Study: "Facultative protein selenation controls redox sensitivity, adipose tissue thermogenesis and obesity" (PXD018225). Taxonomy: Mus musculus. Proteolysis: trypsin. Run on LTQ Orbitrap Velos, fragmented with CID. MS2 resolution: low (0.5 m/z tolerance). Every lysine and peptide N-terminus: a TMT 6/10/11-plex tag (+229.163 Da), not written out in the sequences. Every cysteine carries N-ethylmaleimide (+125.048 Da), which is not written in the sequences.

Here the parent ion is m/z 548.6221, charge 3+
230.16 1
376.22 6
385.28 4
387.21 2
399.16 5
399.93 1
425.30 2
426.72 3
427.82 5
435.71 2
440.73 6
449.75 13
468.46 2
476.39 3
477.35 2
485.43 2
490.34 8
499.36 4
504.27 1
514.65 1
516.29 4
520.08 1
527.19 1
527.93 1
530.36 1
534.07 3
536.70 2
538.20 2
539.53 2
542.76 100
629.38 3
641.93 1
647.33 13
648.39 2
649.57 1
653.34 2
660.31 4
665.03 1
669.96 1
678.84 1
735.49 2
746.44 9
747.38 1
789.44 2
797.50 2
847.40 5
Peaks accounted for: y4 at 516.29, y5 at 647.33, y6 at 746.44, y7 at 847.40, b3 at 660.31, b5²⁺ at 449.75, b5-H2O²⁺ at 440.73, b6-H2O²⁺ at 490.34, precursor-H2O³⁺ at 542.76, y6 M+1 at 747.38
Top candidate: TTCHTVMEVLR, 99%
Modified residues: only the fixed ones
Precursor error: +4.3 ppm
Matched intensity: 67%
Cleavages seen: 5 of 10
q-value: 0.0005
Observed mass: 1642.844 Da
Order not fixed by the main ion series: T1-C3, E8-R11